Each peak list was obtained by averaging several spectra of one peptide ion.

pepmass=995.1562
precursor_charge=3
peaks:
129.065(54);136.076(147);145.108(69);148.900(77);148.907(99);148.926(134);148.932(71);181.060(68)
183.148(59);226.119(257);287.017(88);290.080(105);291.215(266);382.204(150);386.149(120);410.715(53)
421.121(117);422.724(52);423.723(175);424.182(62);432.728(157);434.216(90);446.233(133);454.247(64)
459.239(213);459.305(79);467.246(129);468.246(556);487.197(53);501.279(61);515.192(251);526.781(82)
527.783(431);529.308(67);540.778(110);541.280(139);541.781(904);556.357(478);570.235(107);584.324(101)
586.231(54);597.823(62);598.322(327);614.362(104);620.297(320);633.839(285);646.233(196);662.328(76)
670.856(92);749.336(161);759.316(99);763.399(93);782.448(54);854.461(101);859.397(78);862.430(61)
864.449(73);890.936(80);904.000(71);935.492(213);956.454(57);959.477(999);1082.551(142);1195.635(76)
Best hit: [iTRAQ4plex]-K[iTRAQ4plex]C[Carbamidomethyl]GETAFIAPQC[Carbamidomethyl]EMIPIEWVC[Carbamidomethyl]R
Est. probability: 0.99
Chemical formula: C125[13C]6H207N33[15N]2O36S4
Theoretical neutral mass: 2982.4468 Da
Share of listed intensity explained: 67%
Bond coverage: 13 of 21
Interpreted peaks: {"y(7)": 959.477, "b(7)++": 541.781, "b(6)++": 468.246, "y(8)-H2O++": 527.783, "b(8)++": 598.322, "y(4)": 620.297, "b(9)++": 633.839, "internal PQ": 226.119, "internal PQC[Carbamidomethyl]E": 515.192, "b(6)": 935.492, "b(6)-H2O++": 459.239, "internal PQC[Carbamidomethyl]EM": 646.233, "b(5)-H2O++": 423.723, "y(5)": 749.336, "b(5)++": 432.728, "b(4)++": 382.204, "b(7)": 1082.551, "internal PQC[Carbamidomethyl]": 386.149, "internal C[Carbamidomethyl]EM": 421.121, "internal C[Carbamidomethyl]E": 290.080, "internal PQC[Carbamidomethyl]EMI": 759.316, "b(4)": 763.399, "y(3)": 434.216, "b(13)++": 890.936, "y(13)++": 859.397, "b(8)": 1195.635, "b(5)": 864.449, "tag ion": 145.108, "y(6)": 862.430, "b(14)++": 956.454}

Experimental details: organism=Plasmodium falciparum. Method used for fragmentation: HCD.